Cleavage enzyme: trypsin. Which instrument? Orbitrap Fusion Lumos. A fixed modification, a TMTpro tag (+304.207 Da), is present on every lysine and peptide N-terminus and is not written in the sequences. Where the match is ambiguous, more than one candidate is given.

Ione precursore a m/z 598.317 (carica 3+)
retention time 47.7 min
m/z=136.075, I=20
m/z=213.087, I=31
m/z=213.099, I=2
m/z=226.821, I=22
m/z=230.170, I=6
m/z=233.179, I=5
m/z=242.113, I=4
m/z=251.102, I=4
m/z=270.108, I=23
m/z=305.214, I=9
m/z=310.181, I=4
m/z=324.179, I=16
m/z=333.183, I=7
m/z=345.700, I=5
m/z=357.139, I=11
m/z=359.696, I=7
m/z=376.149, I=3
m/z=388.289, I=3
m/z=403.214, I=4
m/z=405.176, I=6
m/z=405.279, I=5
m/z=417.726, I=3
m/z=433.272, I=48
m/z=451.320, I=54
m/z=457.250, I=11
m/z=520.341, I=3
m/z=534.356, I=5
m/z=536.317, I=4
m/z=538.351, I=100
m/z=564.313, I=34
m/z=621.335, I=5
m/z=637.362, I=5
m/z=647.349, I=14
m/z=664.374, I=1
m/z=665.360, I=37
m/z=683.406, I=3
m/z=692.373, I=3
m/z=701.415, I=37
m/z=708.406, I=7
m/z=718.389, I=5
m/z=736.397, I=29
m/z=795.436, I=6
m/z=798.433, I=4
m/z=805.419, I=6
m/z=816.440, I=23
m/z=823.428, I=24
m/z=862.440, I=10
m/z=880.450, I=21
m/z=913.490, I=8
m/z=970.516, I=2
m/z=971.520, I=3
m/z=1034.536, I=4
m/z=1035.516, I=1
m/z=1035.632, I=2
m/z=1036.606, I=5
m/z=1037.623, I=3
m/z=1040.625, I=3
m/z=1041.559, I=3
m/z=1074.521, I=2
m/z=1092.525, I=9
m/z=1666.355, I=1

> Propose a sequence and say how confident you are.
{"QMTASGPDYSK": "very high, 99%"}

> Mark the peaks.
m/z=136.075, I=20 imm. Y
m/z=213.087, I=31 internal-PD
m/z=213.099, I=2 ?
m/z=226.821, I=22 ?
m/z=230.170, I=6 ?
m/z=233.179, I=5 ?
m/z=242.113, I=4 internal-SGP
m/z=251.102, I=4 internal-YS
m/z=270.108, I=23 internal-GPD
m/z=305.214, I=9 intact tag
m/z=310.181, I=4 ?
m/z=324.179, I=16 ?
m/z=333.183, I=7 ?
m/z=345.700, I=5 ?
m/z=357.139, I=11 internal-SGPD
m/z=359.696, I=7 ?
m/z=376.149, I=3 internal-PDY
m/z=388.289, I=3 ?
m/z=403.214, I=4 ?
m/z=405.176, I=6 ?
m/z=405.279, I=5 a1
m/z=417.726, I=3 ?
m/z=433.272, I=48 b1
m/z=451.320, I=54 y1
m/z=457.250, I=11 y5^2
m/z=520.341, I=3 y2-H2O
m/z=534.356, I=5 ?
m/z=536.317, I=4 a2
m/z=538.351, I=100 y2
m/z=564.313, I=34 b2
m/z=621.335, I=5 ?
m/z=637.362, I=5 a3
m/z=647.349, I=14 b3-H2O
m/z=664.374, I=1 ?
m/z=665.360, I=37 b3
m/z=683.406, I=3 y3-H2O
m/z=692.373, I=3 ?
m/z=701.415, I=37 y3
m/z=708.406, I=7 a4
m/z=718.389, I=5 b4-H2O
m/z=736.397, I=29 b4
m/z=795.436, I=6 a5
m/z=798.433, I=4 y4-H2O
m/z=805.419, I=6 b5-H2O
m/z=816.440, I=23 y4
m/z=823.428, I=24 b5
m/z=862.440, I=10 b6-H2O
m/z=880.450, I=21 b6
m/z=913.490, I=8 y5
m/z=970.516, I=2 y6
m/z=971.520, I=3 y6 M+1
m/z=1034.536, I=4 ?
m/z=1035.516, I=1 ?
m/z=1035.632, I=2 ?
m/z=1036.606, I=5 ?
m/z=1037.623, I=3 ?
m/z=1040.625, I=3 ?
m/z=1041.559, I=3 ?
m/z=1074.521, I=2 b8-H2O
m/z=1092.525, I=9 b8
m/z=1666.355, I=1 ?